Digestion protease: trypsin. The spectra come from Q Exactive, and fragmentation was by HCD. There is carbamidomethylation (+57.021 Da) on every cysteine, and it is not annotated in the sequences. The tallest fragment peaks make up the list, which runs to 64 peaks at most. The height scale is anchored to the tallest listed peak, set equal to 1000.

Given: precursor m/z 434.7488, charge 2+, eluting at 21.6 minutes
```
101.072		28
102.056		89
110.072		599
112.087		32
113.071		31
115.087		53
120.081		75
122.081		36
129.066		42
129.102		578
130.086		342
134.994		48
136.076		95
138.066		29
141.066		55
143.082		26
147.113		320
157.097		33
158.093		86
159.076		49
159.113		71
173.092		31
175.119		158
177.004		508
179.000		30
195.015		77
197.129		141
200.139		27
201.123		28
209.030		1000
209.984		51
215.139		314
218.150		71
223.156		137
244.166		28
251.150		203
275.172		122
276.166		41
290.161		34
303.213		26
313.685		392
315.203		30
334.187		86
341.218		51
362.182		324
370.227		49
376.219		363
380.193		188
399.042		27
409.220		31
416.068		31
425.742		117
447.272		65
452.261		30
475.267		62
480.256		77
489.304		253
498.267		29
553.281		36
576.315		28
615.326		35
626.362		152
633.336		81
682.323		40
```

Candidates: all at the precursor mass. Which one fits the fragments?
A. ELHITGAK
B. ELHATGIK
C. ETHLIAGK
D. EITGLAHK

A fits best. Ion matches (b and y): 9 for A, 6 for B, 3 for C and 4 for D.

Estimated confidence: 99%
Peaks accounted for: 110.07 [imm. H], 129.10 [y1-H2O], 313.69 [y6 2+], 376.22 [y4], 130.09 [y1-NH3], 362.18 [b3-H2O], 147.11 [y1], 215.14 [a2], 489.30 [y5], 251.15 [internal LH], 380.19 [b3], 626.36 [y6], 223.16 [internal LH-CO], 275.17 [y3], 425.74 [parent-H2O 2+], 102.06 [a1], 633.34 [b6-H2O], 218.15 [y2], 475.27 [b4-H2O], 141.07 [internal TG-H2O], 159.08 [internal TG], 370.23 [y7 2+], 129.07 [internal GA], 409.22 [internal HITG], 576.32 [b5-H2O], 101.07 [internal GA-CO], 201.12 [y2-NH3], 200.14 [y2-H2O]